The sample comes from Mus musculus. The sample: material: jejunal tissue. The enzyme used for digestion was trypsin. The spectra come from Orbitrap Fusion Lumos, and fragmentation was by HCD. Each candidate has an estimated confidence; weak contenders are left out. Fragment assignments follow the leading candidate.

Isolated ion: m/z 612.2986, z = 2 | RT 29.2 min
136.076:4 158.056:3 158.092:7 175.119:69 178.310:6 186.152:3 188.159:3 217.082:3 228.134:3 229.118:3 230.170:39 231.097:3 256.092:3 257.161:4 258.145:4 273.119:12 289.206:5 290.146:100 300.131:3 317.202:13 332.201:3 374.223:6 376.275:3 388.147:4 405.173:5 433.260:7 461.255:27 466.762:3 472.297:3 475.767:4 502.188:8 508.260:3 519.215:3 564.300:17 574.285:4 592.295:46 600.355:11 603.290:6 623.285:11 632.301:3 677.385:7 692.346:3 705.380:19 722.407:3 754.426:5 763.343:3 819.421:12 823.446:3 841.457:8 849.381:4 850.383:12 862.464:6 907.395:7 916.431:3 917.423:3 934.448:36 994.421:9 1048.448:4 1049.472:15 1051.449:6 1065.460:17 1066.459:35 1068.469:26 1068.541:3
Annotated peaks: 175.119 (y1 +R) | 290.146 (y2 +D) | 405.173 (y3 +D) | 519.215 (y4 +N) | 632.301 (y5 +L) | 763.343 (y6 +M) | 907.395 (y8 +GS) | 317.202 (b1 +[TMT6plex]-S) | 374.223 (b2 +G) | 461.255 (b3 +S) | 592.295 (b4 +M) | 705.380 (b5 +L) | 819.421 (b6 +N) | 934.448 (b7 +D) | 1049.472 (b8 +D) | 158.092 (y1-NH3) | 273.119 (y2-NH3) | 388.147 (y3-NH3) | 502.188 (y4-NH3) | 574.285 (b4-H2O) | 916.431 (b7-H2O) | 917.423 (b7-NH3) | 289.206 (a1) | 433.260 (a3) | 564.300 (a4) | 677.385 (a5) | 603.290 (precursor-H2O 2+) | 228.134 (int(LN)) | 230.170 (tag ion)
Assignment: [TMT6plex]-SGSMLNDDR [0.99]
Elemental formula: C45[13C]4H83N14[15N]O19S | Calculated mass: 1222.5815 Da | Precursor mass error: +0.9 ppm | Explained intensity: 68% | Bond coverage: 8 of 8 | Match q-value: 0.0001 | Source protein: Calcium-activated chloride channel regulator 1 (Clca1, Q9D7Z6) | Protein's organism: Mus musculus | Precursor neutral mass: 1222.583 Da